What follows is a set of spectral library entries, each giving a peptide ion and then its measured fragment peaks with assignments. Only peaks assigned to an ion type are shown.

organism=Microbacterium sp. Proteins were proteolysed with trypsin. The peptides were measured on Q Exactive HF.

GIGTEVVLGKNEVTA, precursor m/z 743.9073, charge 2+
143.118 651 a2
171.113 386 b2
173.093 116 y2-H2O
191.103 999 y2
228.134 95 b3
270.108 207 int. GTE-H2O
272.158 73 y3-H2O
288.120 83 int. GTE
311.173 87 b4-H2O
328.188 114 int. EVV
329.185 113 b4
330.166 89 int. TEV
343.162 136 int. NEV
440.216 113 b5-H2O
539.282 139 b6-H2O
557.295 105 b6
638.354 131 b7-H2O
656.370 83 b7
831.459 250 y8
930.527 279 y9
1029.599 110 y10
1197.656 218 b12
Confidence: secure

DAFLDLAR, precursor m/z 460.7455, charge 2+
86.097 360 imm(L/I)
120.081 999 imm(F)
159.076 337 a2
175.119 134 y1
187.072 97 b2
359.241 102 y3
474.267 283 y4
587.355 277 y5
734.420 152 y6
Confidence: secure

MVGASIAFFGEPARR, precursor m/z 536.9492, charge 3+
112.087 40 imm(R-NH3)
120.081 142 imm(F)
129.066 22 int. GA
129.102 114 int. VG-CO
157.097 20 int. VG
173.128 85 int. SI-CO
175.119 254 y1
198.087 22 int. GAS-H2O
201.124 38 int. SI
203.121 999 a2
216.098 88 int. GAS
231.116 125 b2
254.151 13 int. ASI-H2O
272.162 13 int. ASI
288.138 62 b3
482.284 38 y4-NH3
499.313 83 y4
668.351 47 y6-NH3
685.374 18 y6
689.863 118 y13²⁺
739.404 40 y14²⁺
815.415 57 y7-NH3
832.441 36 y7
962.491 39 y8-NH3
979.499 18 y8
1033.521 41 y9-NH3
1050.549 23 y9
Confidence: secure

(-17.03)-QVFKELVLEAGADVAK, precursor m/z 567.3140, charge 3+
120.081 755 imm(F)
129.102 562 y1-H2O
147.113 158 y1
215.139 205 int. EL-CO
218.151 298 y2
243.134 216 int. EL
276.170 179 int. FK
317.217 262 y3
432.248 187 y4
503.285 182 y5
560.304 802 y6
631.339 999 y7
728.397 620 b6
742.368 234 y8-H2O
760.384 605 y8
827.465 700 b7
Confidence: secure